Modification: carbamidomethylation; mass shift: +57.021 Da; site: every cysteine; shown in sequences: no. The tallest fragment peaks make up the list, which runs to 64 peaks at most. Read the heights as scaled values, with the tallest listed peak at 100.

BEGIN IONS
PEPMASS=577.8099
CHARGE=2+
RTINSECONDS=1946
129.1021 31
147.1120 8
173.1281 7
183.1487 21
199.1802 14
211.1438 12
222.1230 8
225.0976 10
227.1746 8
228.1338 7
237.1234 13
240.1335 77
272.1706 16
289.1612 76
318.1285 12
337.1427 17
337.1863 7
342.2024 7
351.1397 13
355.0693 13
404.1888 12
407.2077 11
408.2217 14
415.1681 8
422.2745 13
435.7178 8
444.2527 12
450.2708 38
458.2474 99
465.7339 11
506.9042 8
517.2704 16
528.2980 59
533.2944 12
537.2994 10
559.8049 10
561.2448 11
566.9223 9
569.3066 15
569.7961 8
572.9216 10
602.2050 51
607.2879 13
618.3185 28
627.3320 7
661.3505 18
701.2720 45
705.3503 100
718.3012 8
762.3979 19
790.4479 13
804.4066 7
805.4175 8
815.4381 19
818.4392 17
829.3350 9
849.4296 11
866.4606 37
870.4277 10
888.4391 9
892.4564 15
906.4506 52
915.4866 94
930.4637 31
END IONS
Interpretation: [-17.0265]-QKPISTLDNR
Posterior probability: 99%
Modified residues: cyclisation to pyroglutamate on the N-terminus
Calculated monoisotopic mass: 1153.6091 Da
Mass error: -3.4 ppm
From protein: DnaJ homolog subfamily A member 1 (DNAJA1, P31689)
Protein positions: 274-283
Taxon: Homo sapiens
Order not fixed by the main ion series: Q1-K2, N9-R10
Fragment matches:
ion	m/z
internal PI-CO	183.1487
internal PI	211.1438
b2-H2O	222.1230
b2	240.1335
y2	289.1612
b3	337.1863
y3	404.1888
a4	422.2745
b4	450.2708
y8++	458.2474
y4	517.2704
b5	537.2994
y5	618.3185
internal PISTLD	627.3320
y6	705.3503
y7	818.4392
b8-NH3	849.4296
b8	866.4606
y8	915.4866

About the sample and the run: Organism(s): Homo sapiens. Fragmented using HCD.